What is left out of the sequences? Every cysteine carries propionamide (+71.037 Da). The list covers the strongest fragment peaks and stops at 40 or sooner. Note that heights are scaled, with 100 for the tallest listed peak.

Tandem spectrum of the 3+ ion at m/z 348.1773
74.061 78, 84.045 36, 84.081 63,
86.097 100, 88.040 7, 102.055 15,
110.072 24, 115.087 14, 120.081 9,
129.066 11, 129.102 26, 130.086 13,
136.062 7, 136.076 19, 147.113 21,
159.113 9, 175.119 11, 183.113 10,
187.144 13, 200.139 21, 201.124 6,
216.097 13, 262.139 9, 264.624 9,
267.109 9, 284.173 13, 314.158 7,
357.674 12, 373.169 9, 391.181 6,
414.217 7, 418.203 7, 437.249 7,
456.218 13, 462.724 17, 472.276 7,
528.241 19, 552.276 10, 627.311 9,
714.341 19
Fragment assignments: y1 = 147.113 | y1^2+ = 74.061 | y2 = 262.139 | y3 = 391.181 | y4 = 528.241 | y4^2+ = 264.624 | y5 = 627.311 | y5^2+ = 314.158 | y6 = 714.341 | y6^2+ = 357.674 | y7^2+ = 414.217 | b2 = 216.097 | y1-18 = 129.102 | y1-17 = 130.086 | y3-18 = 373.169 | y8-17^2+ = 462.724 | LS-18 internal = 183.113 | LS internal = 201.124 | HE internal = 267.109 | LSVH internal = 437.249 | imm(E-18) = 84.045 | imm(K-17) = 84.081 | imm(L/I) = 86.097 | imm(D) = 88.040 | imm(E) = 102.055 | imm(H) = 110.072
Proposed sequence: TNLSVHEDK, probability 0.99
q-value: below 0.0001; Observed mass: 1041.510 Da; Residues the ladder does not order: T1-N2

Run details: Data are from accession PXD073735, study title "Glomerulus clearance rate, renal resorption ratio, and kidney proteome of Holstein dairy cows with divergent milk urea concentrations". Sample source (organism): Bos taurus. Conditions of this sample: strain: German Holstein; material: kidney cortex and medulla; medium: total mixed ration, 15% crude protein. Digest: trypsin. Mass spectrometer: Q Exactive HF.